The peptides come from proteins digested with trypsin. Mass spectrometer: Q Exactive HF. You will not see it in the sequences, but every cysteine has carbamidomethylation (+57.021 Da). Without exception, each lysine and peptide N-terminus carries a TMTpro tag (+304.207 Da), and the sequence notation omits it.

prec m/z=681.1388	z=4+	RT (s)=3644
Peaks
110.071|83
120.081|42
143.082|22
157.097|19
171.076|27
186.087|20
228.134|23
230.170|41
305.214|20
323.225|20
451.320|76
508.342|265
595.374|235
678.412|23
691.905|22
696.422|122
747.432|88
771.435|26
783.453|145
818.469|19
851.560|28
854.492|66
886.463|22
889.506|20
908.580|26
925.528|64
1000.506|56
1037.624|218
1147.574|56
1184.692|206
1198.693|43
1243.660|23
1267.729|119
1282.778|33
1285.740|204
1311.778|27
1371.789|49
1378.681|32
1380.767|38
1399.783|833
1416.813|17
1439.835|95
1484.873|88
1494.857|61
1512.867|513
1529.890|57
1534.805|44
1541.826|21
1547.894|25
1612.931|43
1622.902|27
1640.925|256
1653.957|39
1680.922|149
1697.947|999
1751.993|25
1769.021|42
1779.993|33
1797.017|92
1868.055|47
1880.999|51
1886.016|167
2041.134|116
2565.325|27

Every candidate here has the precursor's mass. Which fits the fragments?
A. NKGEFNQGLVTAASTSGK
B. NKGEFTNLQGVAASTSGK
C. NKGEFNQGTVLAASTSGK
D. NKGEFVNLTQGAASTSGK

Result: B, NKGEFTNLQGVAASTSGK. A count of matched b and y ions gives 13 for A, 18 for B, 13 for C and 13 for D.

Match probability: 99%
Explained peaks: b10 (1697.947), b7 (1399.783), b8 (1512.867), y2 (508.342), b9 (1640.925), y3 (595.374), b4 (1037.624), b5 (1184.692), b6 (1285.740), b10-NH3 (1680.922), y5 (783.453), y4 (696.422), b6-H2O (1267.729), b11 (1797.017), a8 (1484.873), y1 (451.320), y6 (854.492), y7 (925.528), b8-H2O (1494.857), a7 (1371.789), b12 (1868.055), a9 (1612.931), a11 (1769.021), imm(F) (120.081), b11-NH3 (1779.993), b2 (851.560), b9-H2O (1622.902), b3 (908.580), int(NL) (228.134), y4-H2O (678.412), int(AA) (143.082), int(QG) (186.087), cleaved tag (305.214), int(GV) (157.097)